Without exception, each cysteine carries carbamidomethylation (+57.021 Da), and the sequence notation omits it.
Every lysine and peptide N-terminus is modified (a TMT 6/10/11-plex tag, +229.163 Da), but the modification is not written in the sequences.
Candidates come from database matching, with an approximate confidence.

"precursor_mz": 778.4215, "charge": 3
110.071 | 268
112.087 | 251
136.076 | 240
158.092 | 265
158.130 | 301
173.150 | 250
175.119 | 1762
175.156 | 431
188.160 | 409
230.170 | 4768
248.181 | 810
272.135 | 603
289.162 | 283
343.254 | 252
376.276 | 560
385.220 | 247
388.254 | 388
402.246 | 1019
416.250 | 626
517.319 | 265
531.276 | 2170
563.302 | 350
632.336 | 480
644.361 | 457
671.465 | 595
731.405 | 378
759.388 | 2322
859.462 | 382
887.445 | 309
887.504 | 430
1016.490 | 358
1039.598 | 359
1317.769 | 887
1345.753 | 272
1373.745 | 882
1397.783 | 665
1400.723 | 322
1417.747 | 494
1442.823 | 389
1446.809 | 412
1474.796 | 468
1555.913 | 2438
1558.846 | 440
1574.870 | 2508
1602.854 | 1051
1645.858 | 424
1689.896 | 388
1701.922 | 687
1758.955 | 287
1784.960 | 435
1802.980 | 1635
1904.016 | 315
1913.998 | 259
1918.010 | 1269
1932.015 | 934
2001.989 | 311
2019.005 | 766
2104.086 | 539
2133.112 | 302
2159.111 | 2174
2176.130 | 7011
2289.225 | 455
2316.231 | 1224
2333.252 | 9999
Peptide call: WDLDQEKTQVTELNR, probability 99%
Modifications: only the fixed ones | Mass error: -0.1 ppm | Explained intensity: 62% | Bond coverage: 14 of 14 | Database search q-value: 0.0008 | Protein: Envoplakin (EVPL, Q92817) | Stretches of unproven order: none
Fragment matches:
110.071 | 268 [n/a]
112.087 | 251 [immonium R-NH3]
136.076 | 240 [n/a]
158.092 | 265 [y1-NH3]
158.130 | 301 [n/a]
173.150 | 250 [n/a]
175.119 | 1762 [y1]
175.156 | 431 [n/a]
188.160 | 409 [n/a]
230.170 | 4768 [intact tag]
248.181 | 810 [n/a]
272.135 | 603 [y2-NH3]
289.162 | 283 [y2]
343.254 | 252 [n/a]
376.276 | 560 [n/a]
385.220 | 247 [y3-NH3]
388.254 | 388 [a1]
402.246 | 1019 [y3]
416.250 | 626 [b1]
517.319 | 265 [n/a]
531.276 | 2170 [b2]
563.302 | 350 [n/a]
632.336 | 480 [y5]
644.361 | 457 [b3]
671.465 | 595 [n/a]
731.405 | 378 [y6]
759.388 | 2322 [b4]
859.462 | 382 [y7]
887.445 | 309 [b5]
887.504 | 430 [n/a]
1016.490 | 358 [b6]
1039.598 | 359 [n/a]
1317.769 | 887 [y9]
1345.753 | 272 [a7]
1373.745 | 882 [b7]
1397.783 | 665 [n/a]
1400.723 | 322 [n/a]
1417.747 | 494 [n/a]
1442.823 | 389 [n/a]
1446.809 | 412 [y10]
1474.796 | 468 [b8]
1555.913 | 2438 [n/a]
1558.846 | 440 [n/a]
1574.870 | 2508 [y11]
1602.854 | 1051 [b9]
1645.858 | 424 [n/a]
1689.896 | 388 [y12]
1701.922 | 687 [b10]
1758.955 | 287 [n/a]
1784.960 | 435 [b11-H2O]
1802.980 | 1635 [b11]
1904.016 | 315 [a12]
1913.998 | 259 [b12-H2O]
1918.010 | 1269 [y14]
1932.015 | 934 [b12]
2001.989 | 311 [n/a]
2019.005 | 766 [n/a]
2104.086 | 539 [n/a]
2133.112 | 302 [n/a]
2159.111 | 2174 [n/a]
2176.130 | 7011 [n/a]
2289.225 | 455 [n/a]
2316.231 | 1224 [n/a]
2333.252 | 9999 [parent]

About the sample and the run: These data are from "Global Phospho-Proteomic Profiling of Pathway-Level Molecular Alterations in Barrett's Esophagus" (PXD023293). Origin (species): Homo sapiens. Sample details: material: esophageal biopsy; multiplexed: Barrett's esophagus, paired adjacent normal and non-Barrett's control biopsies. Digested with trypsin. The instrument used was Q Exactive HF-X. Fragments with a clear isotope pattern were recalculated as singly charged ions.